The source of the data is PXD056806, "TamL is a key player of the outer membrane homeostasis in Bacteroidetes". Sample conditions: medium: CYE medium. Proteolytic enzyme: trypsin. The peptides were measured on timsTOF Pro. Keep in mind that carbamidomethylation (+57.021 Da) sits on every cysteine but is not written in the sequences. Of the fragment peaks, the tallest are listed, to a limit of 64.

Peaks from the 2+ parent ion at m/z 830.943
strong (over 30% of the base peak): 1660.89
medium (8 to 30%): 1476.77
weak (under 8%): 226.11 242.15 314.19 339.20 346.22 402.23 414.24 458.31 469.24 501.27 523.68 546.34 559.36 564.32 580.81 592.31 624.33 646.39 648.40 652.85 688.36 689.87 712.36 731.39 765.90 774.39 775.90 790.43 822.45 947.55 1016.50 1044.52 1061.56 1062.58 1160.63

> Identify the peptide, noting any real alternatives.
1) IATAGSVDDGKSTLIGR (confidence 99%)

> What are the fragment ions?
339.20 -> b4-H2O; 414.24 -> b5; 458.31 -> y4; 501.27 -> b6; 559.36 -> y5; 580.81 -> y11++; 624.33 -> y12++; 646.39 -> y6; 652.85 -> y13++; 688.36 -> y14++; 765.90 -> y16-NH3++; 774.39 -> y16++; 822.45 -> parent-NH3++; 1044.52 -> y10-NH3; 1061.56 -> y10; 1160.63 -> y11; 1476.77 -> y15; 1660.89 -> parent

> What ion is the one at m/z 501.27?
m/z: 501.27 | Ion: b6 | Description: the first 6 residues (IATAGS), charge 1+

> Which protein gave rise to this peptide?
sulfate adenylyltransferase (BKM63_08505, A0A1J7BW58), residues 6 to 22 (shared; other genes: 1).